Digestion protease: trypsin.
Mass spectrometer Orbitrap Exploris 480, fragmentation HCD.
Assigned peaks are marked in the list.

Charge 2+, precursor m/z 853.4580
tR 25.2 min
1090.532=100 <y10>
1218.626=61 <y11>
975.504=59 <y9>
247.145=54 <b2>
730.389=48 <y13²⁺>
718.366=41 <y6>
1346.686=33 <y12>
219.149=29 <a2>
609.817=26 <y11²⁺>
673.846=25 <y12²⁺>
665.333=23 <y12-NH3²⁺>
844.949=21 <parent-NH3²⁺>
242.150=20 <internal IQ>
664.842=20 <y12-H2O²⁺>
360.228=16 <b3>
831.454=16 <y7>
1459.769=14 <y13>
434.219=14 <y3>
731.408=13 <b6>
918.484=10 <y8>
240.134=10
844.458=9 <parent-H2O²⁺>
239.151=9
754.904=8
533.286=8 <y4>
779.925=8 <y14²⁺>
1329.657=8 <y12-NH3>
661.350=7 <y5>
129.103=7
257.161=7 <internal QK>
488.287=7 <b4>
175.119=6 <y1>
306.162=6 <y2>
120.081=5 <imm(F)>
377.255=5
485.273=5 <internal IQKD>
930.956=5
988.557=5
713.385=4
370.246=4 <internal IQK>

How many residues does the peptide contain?
It contains 15 residues.

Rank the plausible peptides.
FVIQKDGSIGQVQMR, 99%

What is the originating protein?
TonB family protein (Celly_1880, F0RCK6, Cellulophaga lytica), residues 183 to 197.

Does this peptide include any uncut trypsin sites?
1, on the C-terminal side of K5.

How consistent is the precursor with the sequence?
Calculated m/z 853.4563 implies an error of +1.9 ppm.

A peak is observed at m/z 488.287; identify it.
The signal at m/z 488.287 is annotated b4: the first 4 residues (FVIQ), charge 1+.